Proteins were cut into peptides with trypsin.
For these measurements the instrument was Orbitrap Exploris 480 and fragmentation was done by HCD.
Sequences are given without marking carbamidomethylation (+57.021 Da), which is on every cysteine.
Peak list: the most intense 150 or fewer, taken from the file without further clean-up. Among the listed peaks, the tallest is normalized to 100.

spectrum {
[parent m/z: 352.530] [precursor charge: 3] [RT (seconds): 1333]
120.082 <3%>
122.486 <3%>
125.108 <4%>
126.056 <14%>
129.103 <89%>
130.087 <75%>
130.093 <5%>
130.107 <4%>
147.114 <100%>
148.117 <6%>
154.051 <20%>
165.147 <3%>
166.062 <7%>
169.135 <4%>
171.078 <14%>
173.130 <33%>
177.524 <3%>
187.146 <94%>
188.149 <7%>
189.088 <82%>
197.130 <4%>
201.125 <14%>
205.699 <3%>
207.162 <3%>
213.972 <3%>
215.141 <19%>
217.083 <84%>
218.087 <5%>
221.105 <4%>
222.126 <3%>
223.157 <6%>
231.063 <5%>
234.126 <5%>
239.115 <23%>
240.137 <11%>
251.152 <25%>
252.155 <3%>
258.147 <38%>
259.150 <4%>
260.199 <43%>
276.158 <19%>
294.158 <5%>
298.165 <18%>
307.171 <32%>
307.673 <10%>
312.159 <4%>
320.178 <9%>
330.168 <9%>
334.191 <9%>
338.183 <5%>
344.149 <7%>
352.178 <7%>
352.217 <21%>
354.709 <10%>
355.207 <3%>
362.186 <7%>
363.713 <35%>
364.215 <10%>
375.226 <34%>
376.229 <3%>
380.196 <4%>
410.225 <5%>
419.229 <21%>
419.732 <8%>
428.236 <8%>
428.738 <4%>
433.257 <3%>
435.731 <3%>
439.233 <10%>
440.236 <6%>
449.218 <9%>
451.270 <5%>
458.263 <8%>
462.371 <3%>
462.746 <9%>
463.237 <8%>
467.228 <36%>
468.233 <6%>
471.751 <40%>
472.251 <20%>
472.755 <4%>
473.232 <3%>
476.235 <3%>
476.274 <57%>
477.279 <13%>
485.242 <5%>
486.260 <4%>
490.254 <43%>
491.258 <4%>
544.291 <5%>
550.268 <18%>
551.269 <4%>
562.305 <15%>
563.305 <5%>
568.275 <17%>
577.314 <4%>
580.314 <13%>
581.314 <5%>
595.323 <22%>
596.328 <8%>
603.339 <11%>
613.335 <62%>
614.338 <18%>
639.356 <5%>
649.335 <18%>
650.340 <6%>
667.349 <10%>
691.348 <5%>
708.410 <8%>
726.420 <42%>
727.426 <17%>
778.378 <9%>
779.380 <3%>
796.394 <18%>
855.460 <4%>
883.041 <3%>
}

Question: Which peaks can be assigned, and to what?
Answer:
y1-H2O: 129.103
y1-NH3: 130.087
y1-H2O 13C: 130.107
y1: 147.114
y1 13C: 148.117
a2: 173.130
int SE-CO: 189.088
b2: 201.125
int SE: 217.083
int SE 13C: 218.087
int HT-H2O: 221.105
int LH-CO: 223.157
int HT: 239.115
int LH: 251.152
int LH 13C: 252.155
y2-H2O: 258.147
y2-H2O 13C: 259.150
y2: 276.158
y5-H2O^2+: 298.165
y5^2+: 307.171
y5^2+ 13C: 307.673
b3-H2O: 312.159
b3: 330.168
int HTV: 338.183
y6-H2O^2+: 354.709
int ELH-H2O: 362.186
y6^2+: 363.713
y6^2+ 13C: 364.215
y3: 375.226
y3 13C: 376.229
int ELH: 380.196
y7-H2O^2+: 419.229
y7-H2O^2+ 13C: 419.732
y7^2+: 428.236
y7^2+ 13C: 428.738
int LHTV: 451.270
y4-H2O: 458.263
y8-H2O^2+: 462.746
y8-NH3^2+: 463.237
int SELH: 467.228
int SELH 13C: 468.233
y8^2+: 471.751
y8^2+ 13C: 472.251
y8^2+ 13C2: 472.755
y4: 476.274
y4 13C: 477.279
b5-H2O: 562.305
b5-H2O 13C: 563.305
b5: 580.314
b5 13C: 581.314
y5-H2O: 595.323
y5-H2O 13C: 596.328
y5: 613.335
y5 13C: 614.338
y6-H2O: 708.410
y6: 726.420
y6 13C: 727.426
y7: 855.460

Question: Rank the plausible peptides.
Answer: LSELHTVEK (99%)

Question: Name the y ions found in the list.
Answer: y1, y2, y3, y4, y5, y6, y7 and y8.

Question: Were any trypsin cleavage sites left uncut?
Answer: None present.

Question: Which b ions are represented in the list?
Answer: b2, b3 and b5.

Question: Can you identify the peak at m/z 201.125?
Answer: m/z 201.125, ion b2, the first 2 residues (LS), charge 1+.